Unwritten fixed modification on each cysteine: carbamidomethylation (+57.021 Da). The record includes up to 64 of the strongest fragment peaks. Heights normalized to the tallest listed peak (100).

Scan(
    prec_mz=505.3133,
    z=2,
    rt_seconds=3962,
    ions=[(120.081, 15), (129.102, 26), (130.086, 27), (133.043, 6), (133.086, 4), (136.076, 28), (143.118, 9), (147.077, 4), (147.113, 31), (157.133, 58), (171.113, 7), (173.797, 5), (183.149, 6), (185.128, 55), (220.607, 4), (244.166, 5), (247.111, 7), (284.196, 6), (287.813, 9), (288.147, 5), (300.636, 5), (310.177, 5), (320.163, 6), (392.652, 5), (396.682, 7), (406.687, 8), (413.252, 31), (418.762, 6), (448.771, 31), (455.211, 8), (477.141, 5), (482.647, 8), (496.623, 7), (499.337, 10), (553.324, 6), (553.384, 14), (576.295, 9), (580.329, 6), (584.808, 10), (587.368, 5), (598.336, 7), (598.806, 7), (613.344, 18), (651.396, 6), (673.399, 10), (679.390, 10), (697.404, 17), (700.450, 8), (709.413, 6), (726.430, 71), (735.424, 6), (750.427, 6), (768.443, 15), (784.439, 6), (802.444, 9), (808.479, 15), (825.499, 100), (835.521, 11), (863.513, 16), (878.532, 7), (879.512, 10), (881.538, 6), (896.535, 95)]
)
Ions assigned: {"immonium F": 120.081, "y1-H2O": 129.102, "y1-NH3": 130.086, "immonium Y": 136.076, "internal AV-CO": 143.118, "y1": 147.113, "a2": 157.133, "internal AV": 171.113, "b2": 185.128, "b3": 284.196, "y2": 310.177, "y6^2": 413.252, "y7^2": 448.771, "b5": 553.384, "y4": 613.344, "b6": 700.450, "y5": 726.430, "y6": 825.499, "a7": 835.521, "b7": 863.513, "y7-NH3": 879.512, "y7": 896.535}
Match: LAVLRFYK
Conf.: 0.99
Bond coverage: 7 of 7 | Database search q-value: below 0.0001 | Neutral mass: 1008.612 Da

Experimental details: The sample is from Trichoplusia ni. Experimental condition: strain: High Five cells; material: purified recombinant human UBR4/KCMF1/CALM1 complex with copurified insect proteins; extract: HisTrap affinity and size-exclusion purification. The peptides come from proteins digested with trypsin. Acquisition: HCD on Orbitrap Exploris 480.